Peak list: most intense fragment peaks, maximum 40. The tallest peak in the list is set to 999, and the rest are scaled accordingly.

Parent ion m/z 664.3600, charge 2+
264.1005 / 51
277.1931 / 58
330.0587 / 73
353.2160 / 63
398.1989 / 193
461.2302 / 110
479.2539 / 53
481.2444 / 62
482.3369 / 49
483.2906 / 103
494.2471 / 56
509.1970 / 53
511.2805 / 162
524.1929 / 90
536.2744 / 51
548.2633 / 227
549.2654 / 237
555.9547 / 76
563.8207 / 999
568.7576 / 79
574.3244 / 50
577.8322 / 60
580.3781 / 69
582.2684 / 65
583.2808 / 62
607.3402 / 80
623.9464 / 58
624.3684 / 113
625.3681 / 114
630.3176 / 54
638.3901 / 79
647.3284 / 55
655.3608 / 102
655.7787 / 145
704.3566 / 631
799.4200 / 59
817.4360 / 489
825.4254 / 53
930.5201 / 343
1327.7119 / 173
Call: NSPVILGVSEGAGK, probability 0.99
Formula: C57H98N16O20; Calculated monoisotopic mass: 1326.7143 Da; Precursor mass error: -6.7 ppm; Share of listed intensity explained: 68%; Backbone bonds with an ion: 8 of 13; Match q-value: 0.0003; Measured neutral mass: 1326.705 Da; Cleavage: one end was not made by the enzyme
Peak labels: b4 at 398.20, y5 at 461.23, a5 at 483.29, b5 at 511.28, y6 at 548.26, y12^2 at 563.82, y13^2 at 607.34, b6 at 624.37, y7-NH3 at 630.32, y7 at 647.33, parent-H2O^2 at 655.36, y8 at 704.36, y9-H2O at 799.42, y9 at 817.44, y10 at 930.52, parent at 1327.71

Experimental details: Proteolytic enzyme: trypsin.